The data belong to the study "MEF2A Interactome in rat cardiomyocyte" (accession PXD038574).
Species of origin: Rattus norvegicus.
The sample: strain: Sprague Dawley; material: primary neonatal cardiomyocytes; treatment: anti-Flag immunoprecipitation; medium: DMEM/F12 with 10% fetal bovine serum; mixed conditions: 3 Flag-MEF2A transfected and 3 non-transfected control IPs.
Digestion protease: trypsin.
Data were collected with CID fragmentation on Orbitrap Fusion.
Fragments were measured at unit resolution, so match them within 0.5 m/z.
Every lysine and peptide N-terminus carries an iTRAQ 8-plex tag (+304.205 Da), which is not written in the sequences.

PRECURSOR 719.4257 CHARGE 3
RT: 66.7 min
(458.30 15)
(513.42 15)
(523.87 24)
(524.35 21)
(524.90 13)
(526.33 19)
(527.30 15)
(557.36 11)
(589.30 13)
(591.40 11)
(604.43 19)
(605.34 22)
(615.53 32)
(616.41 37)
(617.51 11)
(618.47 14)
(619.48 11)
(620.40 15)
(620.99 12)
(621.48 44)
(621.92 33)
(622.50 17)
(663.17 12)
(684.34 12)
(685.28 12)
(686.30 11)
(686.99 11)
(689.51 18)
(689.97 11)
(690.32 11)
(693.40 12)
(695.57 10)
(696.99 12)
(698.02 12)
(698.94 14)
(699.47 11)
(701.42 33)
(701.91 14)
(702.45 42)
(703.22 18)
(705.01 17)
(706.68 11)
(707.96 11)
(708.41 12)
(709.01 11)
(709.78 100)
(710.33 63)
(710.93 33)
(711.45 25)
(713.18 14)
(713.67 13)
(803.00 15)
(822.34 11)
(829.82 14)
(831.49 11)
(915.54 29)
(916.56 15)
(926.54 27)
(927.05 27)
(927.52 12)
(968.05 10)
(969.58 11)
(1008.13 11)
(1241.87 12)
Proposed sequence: KVYLEPEHTK (good, 85%)
Calculated monoisotopic mass: 2155.2769 Da | Precursor error: -10.0 ppm | Explained intensity: 21% | Residues the ladder does not order: V2-E5, P6-E7, T9-K10
Fragment ions: y3 (689.51) | y5 (915.54) | y5++ (458.30) | y9++ (710.33) | b5 (1241.87) | b5++ (621.48) | b8++ (803.00) | y9-H2O++ (701.42) | p-H2O+++ (713.67) | y5 M+1 (916.56)